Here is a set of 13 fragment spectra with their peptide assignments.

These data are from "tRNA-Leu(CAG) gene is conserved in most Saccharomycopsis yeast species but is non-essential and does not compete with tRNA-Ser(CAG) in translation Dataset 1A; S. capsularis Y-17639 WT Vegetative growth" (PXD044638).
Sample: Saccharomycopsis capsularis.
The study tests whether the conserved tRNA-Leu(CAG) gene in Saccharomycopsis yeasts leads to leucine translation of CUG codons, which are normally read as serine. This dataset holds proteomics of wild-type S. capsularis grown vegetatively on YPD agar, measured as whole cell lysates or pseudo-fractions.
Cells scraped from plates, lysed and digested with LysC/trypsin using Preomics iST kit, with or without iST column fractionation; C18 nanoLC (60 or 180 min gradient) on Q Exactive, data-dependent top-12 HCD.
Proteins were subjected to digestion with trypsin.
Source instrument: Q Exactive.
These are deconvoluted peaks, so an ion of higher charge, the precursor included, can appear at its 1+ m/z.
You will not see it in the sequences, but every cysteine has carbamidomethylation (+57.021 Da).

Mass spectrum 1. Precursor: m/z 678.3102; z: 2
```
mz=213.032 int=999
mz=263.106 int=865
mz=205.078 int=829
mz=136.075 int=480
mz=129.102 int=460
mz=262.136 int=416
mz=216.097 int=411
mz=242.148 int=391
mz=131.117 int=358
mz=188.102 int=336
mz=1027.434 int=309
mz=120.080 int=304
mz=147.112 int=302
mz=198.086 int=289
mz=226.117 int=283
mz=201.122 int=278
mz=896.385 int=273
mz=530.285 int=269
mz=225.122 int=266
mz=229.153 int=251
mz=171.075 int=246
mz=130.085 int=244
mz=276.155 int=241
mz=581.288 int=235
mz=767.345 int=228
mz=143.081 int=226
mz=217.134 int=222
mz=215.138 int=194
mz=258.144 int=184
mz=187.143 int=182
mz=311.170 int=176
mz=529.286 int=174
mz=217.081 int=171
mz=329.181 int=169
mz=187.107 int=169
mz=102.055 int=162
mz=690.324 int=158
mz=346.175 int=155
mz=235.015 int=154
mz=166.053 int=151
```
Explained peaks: [(147.112, "y1 +K"), (262.136, "y2 +D"), (581.288, "y5 +GYV"), (767.345, "y7 +AD"), (896.385, "y8 +E"), (1027.434, "y9 +M"), (216.097, "b2 +NT"), (329.181, "b3 +L"), (129.102, "y1-H2O"), (130.085, "y1-NH3"), (198.086, "b2-H2O"), (311.170, "b3-H2O"), (188.102, "a2"), (346.175, "int(TLM)"), (102.055, "immonium E"), (136.075, "immonium Y")]
Best candidate: NTLMEADGYVDK (prob. 99%)
Mods: none
Intensity explained: 38%
Source protein: V-SNARE protein (DASC09_012540, A0AAV5QHT2)

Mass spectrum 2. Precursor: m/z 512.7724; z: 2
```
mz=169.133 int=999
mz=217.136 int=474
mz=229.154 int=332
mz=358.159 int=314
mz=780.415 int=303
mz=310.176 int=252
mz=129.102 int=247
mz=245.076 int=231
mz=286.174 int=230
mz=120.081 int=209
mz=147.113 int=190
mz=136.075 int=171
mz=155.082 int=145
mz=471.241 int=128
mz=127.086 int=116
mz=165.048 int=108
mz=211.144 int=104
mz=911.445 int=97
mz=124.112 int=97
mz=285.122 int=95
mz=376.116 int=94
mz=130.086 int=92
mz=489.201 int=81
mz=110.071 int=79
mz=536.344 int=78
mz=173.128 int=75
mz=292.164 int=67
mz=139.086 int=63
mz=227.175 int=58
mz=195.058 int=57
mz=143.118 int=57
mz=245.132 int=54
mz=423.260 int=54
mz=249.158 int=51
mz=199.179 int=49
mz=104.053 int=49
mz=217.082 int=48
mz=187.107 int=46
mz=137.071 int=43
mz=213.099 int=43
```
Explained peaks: [(147.113, "y1 +K"), (310.176, "y2 +Y"), (423.260, "y3 +L"), (536.344, "y4 +L"), (780.415, "y6 +DE"), (245.132, "b2 +LM"), (489.201, "b4 +DE"), (129.102, "y1-H2O"), (130.086, "y1-NH3"), (292.164, "y2-H2O"), (217.136, "a2"), (358.159, "int(DEL)"), (376.116, "int(MDE)"), (471.241, "int(DELL)"), (104.053, "immonium M"), (136.075, "immonium Y")]
Best candidate: LMDELLYK (prob. 99%)
Mods: none
Intensity explained: 44%
Source protein: Amine oxidase (DASC09_035260, A0AAV5QNJ5)

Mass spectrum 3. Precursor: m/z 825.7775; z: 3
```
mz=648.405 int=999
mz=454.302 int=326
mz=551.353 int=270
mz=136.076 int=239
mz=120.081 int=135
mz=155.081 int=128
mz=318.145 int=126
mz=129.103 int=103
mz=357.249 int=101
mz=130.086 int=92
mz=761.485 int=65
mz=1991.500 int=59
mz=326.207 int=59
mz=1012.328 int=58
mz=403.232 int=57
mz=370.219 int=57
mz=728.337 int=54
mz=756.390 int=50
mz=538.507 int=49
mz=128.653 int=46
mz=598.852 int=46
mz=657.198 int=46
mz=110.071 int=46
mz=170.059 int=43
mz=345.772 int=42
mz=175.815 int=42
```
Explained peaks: [(357.249, "y3 +PLK"), (454.302, "y4 +P"), (551.353, "y5 +P"), (648.405, "y6 +P"), (761.485, "y7 +I"), (728.337, "b5"), (129.103, "y1-H2O"), (130.086, "y1-NH3"), (155.081, "int(PG)"), (318.145, "int(PGY)"), (110.071, "immonium H"), (136.076, "immonium Y")]
Best candidate: WLYHQLQSNNPGYIIPPPPLK (prob. 90%)
Mods: none
Intensity explained: 76%
Source protein: Sorting nexin 1 (DASC09_011660, A0AAV5QGV7)

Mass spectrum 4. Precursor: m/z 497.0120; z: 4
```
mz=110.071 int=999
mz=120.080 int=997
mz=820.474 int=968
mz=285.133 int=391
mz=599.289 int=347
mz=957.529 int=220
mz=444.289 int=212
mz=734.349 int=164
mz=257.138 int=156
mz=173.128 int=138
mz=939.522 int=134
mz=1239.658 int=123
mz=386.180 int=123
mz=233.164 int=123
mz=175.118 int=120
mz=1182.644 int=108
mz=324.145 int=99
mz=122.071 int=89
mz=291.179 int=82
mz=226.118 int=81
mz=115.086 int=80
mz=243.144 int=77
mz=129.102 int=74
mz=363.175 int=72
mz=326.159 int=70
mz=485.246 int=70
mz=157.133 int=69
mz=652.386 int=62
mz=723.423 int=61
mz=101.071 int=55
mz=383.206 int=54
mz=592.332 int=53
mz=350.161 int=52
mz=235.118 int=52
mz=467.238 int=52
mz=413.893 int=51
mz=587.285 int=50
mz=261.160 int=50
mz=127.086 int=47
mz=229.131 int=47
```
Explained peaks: [(175.118, "y1 +R"), (444.289, "y4 +GVL"), (291.179, "y5++ +H"), (652.386, "y6 +A"), (723.423, "y7 +A"), (820.474, "y8 +P"), (957.529, "y9 +H"), (1182.644, "y11 +PQ"), (1239.658, "y12 +G"), (413.893, "y12+++"), (285.133, "b2 +HF"), (386.180, "b3 +T"), (485.246, "b4 +V"), (599.289, "b5 +N"), (467.238, "b4-H2O"), (257.138, "a2"), (226.118, "int(PQ)"), (235.118, "int(HP)"), (363.175, "int(PQH)"), (101.071, "immonium Q"), (110.071, "immonium H"), (120.080, "immonium F")]
Best candidate: HFTVNFGPQHPAAHGVLR (prob. 99%)
Mods: none
Intensity explained: 79%
Source protein: NADH-quinone oxidoreductase subunit D domain-containing protein (DASC09_020550, A0AAV5QK23)

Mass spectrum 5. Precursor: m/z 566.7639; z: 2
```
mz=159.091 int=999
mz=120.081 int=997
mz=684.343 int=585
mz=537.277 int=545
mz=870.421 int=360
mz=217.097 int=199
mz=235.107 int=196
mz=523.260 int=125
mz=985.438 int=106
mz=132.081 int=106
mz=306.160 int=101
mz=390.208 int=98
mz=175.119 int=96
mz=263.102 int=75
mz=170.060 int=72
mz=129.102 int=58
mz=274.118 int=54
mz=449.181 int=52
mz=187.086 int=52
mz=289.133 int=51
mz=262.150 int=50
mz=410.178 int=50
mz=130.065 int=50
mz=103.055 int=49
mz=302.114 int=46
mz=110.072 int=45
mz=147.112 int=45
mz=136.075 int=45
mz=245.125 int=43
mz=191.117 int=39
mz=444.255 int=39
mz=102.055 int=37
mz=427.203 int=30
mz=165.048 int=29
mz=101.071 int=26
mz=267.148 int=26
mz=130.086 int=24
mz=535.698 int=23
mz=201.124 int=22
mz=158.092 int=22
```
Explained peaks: [(175.119, "y1 +R"), (262.150, "y2 +S"), (390.208, "y3 +Q"), (537.277, "y4 +F"), (684.343, "y5 +F"), (870.421, "y6 +W"), (263.102, "b2 +FD"), (449.181, "b3 +W"), (158.092, "y1-NH3"), (245.125, "y2-NH3"), (427.203, "y6-NH3++"), (235.107, "a2"), (274.118, "int(DW-CO)"), (302.114, "int(DW)"), (101.071, "immonium Q"), (120.081, "immonium F"), (159.091, "immonium W")]
Best candidate: FDWFFQSR (prob. 99%)
Mods: none
Intensity explained: 75%
Source protein: DNA translocase (DASC09_046940, A0AAV5QRK5)

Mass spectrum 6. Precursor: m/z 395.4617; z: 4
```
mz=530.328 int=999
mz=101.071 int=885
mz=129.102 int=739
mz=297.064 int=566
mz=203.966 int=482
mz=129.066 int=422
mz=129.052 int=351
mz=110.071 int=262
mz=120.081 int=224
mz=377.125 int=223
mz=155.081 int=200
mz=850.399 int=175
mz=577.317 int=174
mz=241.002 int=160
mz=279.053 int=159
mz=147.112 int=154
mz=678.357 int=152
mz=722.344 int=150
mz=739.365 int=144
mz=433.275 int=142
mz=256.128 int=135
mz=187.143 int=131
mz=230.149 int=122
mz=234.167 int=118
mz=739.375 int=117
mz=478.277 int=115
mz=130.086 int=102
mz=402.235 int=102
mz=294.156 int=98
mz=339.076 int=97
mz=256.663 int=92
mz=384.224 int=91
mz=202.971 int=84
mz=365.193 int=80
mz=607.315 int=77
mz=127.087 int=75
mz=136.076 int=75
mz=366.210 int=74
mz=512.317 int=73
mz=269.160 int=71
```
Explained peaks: [(147.112, "y1 +K"), (433.275, "y4 +GTK"), (530.328, "y5 +P"), (129.066, "b2 +GA"), (850.399, "b9"), (129.102, "y1-H2O"), (130.086, "y1-NH3"), (512.317, "y5-H2O"), (256.663, "y5-H2O++"), (101.071, "a2"), (256.128, "int(PGT)"), (294.156, "int(GVH)"), (365.193, "int(AGVH)"), (384.224, "int(PGTK)"), (110.071, "immonium H")]
Best candidate: GAAGVHIEDQAPGTKK (prob. 90%)
Mods: none
Intensity explained: 51%
Source protein: Isocitrate lyase (DASC09_003340, A0AAV5QE71)

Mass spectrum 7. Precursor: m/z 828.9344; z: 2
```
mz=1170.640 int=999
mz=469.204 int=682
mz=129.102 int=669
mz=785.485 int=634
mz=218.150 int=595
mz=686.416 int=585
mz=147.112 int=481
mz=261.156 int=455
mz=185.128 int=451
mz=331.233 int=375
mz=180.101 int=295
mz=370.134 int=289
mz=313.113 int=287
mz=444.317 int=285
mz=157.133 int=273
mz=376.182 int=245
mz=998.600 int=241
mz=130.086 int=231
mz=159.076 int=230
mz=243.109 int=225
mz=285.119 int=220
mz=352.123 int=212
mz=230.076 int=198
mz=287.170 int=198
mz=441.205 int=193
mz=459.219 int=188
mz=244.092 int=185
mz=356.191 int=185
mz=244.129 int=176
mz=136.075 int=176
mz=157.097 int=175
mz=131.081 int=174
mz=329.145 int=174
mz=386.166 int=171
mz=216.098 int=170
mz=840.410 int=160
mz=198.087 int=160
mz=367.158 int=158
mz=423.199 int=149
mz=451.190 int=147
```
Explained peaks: [(147.112, "y1 +K"), (218.150, "y2 +A"), (331.233, "y3 +L"), (444.317, "y4 +L"), (686.416, "y6 +NQ"), (785.485, "y7 +V"), (998.600, "y9 +NV"), (1170.640, "y11 +GD"), (230.076, "b3 +GDG"), (129.102, "y1-H2O"), (130.086, "y1-NH3"), (313.113, "b4-H2O"), (370.134, "b5-H2O"), (469.204, "b6-H2O"), (131.081, "int(GT-CO)"), (157.097, "int(GV)"), (157.133, "int(LA-CO)"), (159.076, "int(GT)"), (185.128, "int(LA)"), (198.087, "int(GTG-H2O)"), (216.098, "int(GTG)"), (243.109, "int(NQ)"), (329.145, "int(DNV)"), (356.191, "int(NQL)"), (386.166, "int(VGDN)")]
Best candidate: GDGTGVGDNVVNQLLAK (prob. 99%)
Mods: none
Intensity explained: 74%
Source protein: Vesicular-fusion protein SEC18 (DASC09_009530, A0AAV5QHJ7)

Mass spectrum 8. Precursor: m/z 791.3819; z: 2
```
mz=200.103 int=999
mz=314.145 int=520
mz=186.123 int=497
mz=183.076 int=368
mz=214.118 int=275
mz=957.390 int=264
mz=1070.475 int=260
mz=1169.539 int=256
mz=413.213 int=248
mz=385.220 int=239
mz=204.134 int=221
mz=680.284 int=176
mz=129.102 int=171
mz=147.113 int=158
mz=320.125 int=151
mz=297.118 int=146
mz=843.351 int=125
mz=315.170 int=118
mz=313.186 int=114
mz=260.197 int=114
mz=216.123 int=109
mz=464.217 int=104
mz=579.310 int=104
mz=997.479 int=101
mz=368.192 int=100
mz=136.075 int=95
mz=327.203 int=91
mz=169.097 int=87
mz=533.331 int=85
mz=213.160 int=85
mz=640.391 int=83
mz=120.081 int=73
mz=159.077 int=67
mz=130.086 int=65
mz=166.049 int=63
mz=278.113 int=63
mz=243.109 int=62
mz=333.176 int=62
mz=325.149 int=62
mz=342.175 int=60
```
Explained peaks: [(147.113, "y1 +K"), (680.284, "y6"), (843.351, "y7 +Y"), (957.390, "y8 +N"), (1070.475, "y9 +L"), (1169.539, "y10 +V"), (200.103, "b2 +AQ"), (314.145, "b3 +N"), (413.213, "b4 +V"), (129.102, "y1-H2O"), (130.086, "y1-NH3"), (183.076, "b2-NH3"), (297.118, "b3-NH3"), (385.220, "a4"), (186.123, "int(NV-CO)"), (213.160, "int(VL)"), (214.118, "int(NV)"), (243.109, "int(QN)"), (278.113, "int(NY)"), (313.186, "int(NVV)"), (327.203, "int(VLN)"), (342.175, "int(QNV)"), (136.075, "immonium Y")]
Best candidate: AQNVVLNYSDMEAK (prob. 99%)
Mods: none
Intensity explained: 76%
Source protein: Ent3 protein (DASC09_011480, A0AAV5QI43)

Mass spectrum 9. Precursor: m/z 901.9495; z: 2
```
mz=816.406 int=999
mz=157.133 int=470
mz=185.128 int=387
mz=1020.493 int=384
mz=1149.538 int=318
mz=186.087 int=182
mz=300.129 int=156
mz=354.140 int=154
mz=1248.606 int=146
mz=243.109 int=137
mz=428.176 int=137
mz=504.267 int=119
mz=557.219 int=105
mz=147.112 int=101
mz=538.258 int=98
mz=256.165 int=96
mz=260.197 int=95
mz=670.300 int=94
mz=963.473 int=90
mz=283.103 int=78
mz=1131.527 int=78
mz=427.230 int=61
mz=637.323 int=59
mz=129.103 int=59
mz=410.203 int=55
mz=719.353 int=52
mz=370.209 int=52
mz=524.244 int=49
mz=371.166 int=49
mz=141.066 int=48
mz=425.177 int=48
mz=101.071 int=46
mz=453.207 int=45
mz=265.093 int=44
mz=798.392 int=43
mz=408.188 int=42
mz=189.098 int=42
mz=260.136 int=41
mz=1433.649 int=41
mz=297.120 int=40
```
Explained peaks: [(147.112, "y1 +K"), (260.197, "y2 +L"), (504.267, "y4 +DE"), (719.353, "y6 +SQ"), (816.406, "y7 +P"), (963.473, "y8 +F"), (1020.493, "y9 +G"), (1149.538, "y10 +E"), (1248.606, "y11 +V"), (185.128, "b2 +AI"), (256.165, "b3 +A"), (370.209, "b4 +N"), (427.230, "b5 +G"), (129.103, "y1-H2O"), (798.392, "y7-H2O"), (1131.527, "y10-H2O"), (410.203, "b5-NH3"), (538.258, "b6-NH3"), (637.323, "b7-NH3"), (157.133, "a2"), (186.087, "int(AN)"), (243.109, "int(ANG)"), (300.129, "int(NGQ)"), (371.166, "int(ANGQ)"), (428.176, "int(PSQD)"), (557.219, "int(PSQDE)"), (670.300, "int(PSQDEL)"), (101.071, "immonium Q")]
Best candidate: AIANGQVEGFPSQDELK (prob. 99%)
Mods: none
Intensity explained: 87%
Source protein: Translation elongation factor EF-3 (DASC09_002270, A0AAV5QDZ7)

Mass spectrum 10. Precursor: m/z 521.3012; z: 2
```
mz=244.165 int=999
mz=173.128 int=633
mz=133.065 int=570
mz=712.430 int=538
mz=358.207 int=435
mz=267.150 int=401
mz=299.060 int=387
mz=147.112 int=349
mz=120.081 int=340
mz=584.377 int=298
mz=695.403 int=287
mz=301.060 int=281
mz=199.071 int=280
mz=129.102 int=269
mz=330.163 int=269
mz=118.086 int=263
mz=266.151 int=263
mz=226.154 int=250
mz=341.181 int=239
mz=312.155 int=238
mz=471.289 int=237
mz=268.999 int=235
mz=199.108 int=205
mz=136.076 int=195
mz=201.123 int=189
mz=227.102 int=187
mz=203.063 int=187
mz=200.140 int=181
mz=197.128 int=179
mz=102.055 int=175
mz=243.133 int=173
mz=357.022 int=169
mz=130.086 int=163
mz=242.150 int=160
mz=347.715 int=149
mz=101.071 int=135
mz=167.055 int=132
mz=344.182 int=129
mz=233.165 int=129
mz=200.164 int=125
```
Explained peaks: [(147.112, "y1 +K"), (244.165, "y2 +P"), (358.207, "y3 +N"), (471.289, "y4 +L"), (584.377, "y5 +L"), (712.430, "y6 +Q"), (330.163, "b3 +[+42.0106]-SSI"), (129.102, "y1-H2O"), (130.086, "y1-NH3"), (226.154, "y2-H2O"), (341.181, "y3-NH3"), (695.403, "y6-NH3"), (199.071, "b2-H2O"), (312.155, "b3-H2O"), (102.055, "a1"), (173.128, "int(SI-CO)"), (201.123, "int(SI)"), (242.150, "int(IQ)"), (101.071, "immonium Q")]
Best candidate: [+42.0106]-SSIQLLNPK (prob. 99%)
Mods: acetylation on the N-terminus
Intensity explained: 56%
Source protein: T-complex protein 1 subunit zeta (DASC09_010120, A0AAV5QG01)

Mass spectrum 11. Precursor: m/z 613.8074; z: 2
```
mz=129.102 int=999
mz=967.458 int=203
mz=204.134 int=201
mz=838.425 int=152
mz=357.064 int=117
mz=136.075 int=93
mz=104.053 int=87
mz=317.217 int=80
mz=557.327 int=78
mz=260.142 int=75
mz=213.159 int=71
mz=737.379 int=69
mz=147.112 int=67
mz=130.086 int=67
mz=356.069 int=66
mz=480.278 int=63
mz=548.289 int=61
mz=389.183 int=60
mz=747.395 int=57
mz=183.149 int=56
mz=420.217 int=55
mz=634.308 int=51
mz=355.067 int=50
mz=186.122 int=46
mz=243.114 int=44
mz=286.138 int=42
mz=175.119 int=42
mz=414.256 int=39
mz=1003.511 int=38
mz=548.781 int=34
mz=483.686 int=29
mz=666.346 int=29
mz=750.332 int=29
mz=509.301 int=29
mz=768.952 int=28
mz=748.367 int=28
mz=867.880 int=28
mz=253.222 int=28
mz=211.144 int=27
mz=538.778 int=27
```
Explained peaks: [(147.112, "y1 +K"), (204.134, "y2 +G"), (317.217, "y3 +L"), (480.278, "y4 +Y"), (666.346, "y6 +DA"), (737.379, "y7 +A"), (838.425, "y8 +T"), (967.458, "y9 +E"), (548.289, "y10++ +K"), (260.142, "b2 +MK"), (389.183, "b3 +E"), (129.102, "y1-H2O"), (130.086, "y1-NH3"), (186.122, "y2-H2O"), (243.114, "b2-NH3"), (104.053, "immonium M"), (136.075, "immonium Y")]
Best candidate: MKETADAYLGK (prob. 99%)
Mods: none
Intensity explained: 70%
Source protein: Hsp70 family ATPase (DASC09_040250, A0AAV5QP65)

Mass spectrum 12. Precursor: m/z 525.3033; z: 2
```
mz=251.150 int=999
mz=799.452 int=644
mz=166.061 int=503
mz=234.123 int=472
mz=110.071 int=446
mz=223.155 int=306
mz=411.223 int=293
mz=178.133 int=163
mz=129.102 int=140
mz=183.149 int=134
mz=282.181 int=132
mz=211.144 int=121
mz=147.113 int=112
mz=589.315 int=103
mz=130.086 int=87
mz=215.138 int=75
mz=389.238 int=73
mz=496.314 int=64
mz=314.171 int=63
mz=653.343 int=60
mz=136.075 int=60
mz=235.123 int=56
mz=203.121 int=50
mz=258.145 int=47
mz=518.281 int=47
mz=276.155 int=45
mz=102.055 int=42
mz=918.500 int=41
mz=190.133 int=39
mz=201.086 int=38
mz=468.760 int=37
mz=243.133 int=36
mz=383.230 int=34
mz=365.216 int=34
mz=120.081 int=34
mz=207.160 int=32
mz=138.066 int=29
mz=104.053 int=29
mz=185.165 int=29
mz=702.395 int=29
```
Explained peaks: [(147.113, "y1 +K"), (276.155, "y2 +E"), (389.238, "y3 +L"), (518.281, "y4 +E"), (589.315, "y5 +A"), (702.395, "y6 +L"), (799.452, "y7 +P"), (468.760, "y8++ +H"), (251.150, "b2 +LH"), (129.102, "y1-H2O"), (130.086, "y1-NH3"), (258.145, "y2-H2O"), (918.500, "y8-H2O"), (223.155, "a2"), (183.149, "int(PL-CO)"), (201.086, "int(AE)"), (211.144, "int(PL)"), (215.138, "int(EL-CO)"), (243.133, "int(EL)"), (282.181, "int(PLA)"), (314.171, "int(LAE)"), (411.223, "int(PLAE)"), (102.055, "immonium E"), (110.071, "immonium H")]
Best candidate: LHPLAELEK (prob. 99%)
Mods: none
Intensity explained: 71%
Source protein: Protein transporter (DASC09_045680, A0AAV5QSX2)

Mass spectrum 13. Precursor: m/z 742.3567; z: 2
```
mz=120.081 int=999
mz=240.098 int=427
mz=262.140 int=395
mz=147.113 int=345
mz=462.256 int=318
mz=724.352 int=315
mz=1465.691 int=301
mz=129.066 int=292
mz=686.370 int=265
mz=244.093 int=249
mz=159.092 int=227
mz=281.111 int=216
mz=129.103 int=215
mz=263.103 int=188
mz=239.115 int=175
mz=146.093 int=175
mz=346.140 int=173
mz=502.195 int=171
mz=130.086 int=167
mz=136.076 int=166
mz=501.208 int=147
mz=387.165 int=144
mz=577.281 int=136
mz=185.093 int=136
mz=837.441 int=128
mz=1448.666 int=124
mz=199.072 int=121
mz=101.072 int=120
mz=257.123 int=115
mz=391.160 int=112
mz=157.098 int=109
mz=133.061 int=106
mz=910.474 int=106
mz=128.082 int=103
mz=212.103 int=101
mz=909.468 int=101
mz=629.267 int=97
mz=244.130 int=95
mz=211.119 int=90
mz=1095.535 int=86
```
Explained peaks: [(147.113, "y1 +K"), (262.140, "y2 +D"), (462.256, "y4 +SL"), (577.281, "y5 +D"), (724.352, "y6 +F"), (837.441, "y7 +L"), (257.123, "b2 +QQ"), (129.103, "y1-H2O"), (130.086, "y1-NH3"), (244.130, "y2-H2O"), (239.115, "b2-H2O"), (240.098, "b2-NH3"), (387.165, "b3-NH3"), (501.208, "b4-H2O"), (502.195, "b4-NH3"), (629.267, "b5-H2O"), (101.072, "a1"), (244.093, "int(DQ)"), (263.103, "int(FD)"), (391.160, "int(QFD)"), (120.081, "immonium F")]
Best candidate: QQFDQLFDSLDK (prob. 99%)
Mods: none
Intensity explained: 63%
Source protein: Ede1 protein (DASC09_058940, A0AAV5QWL4)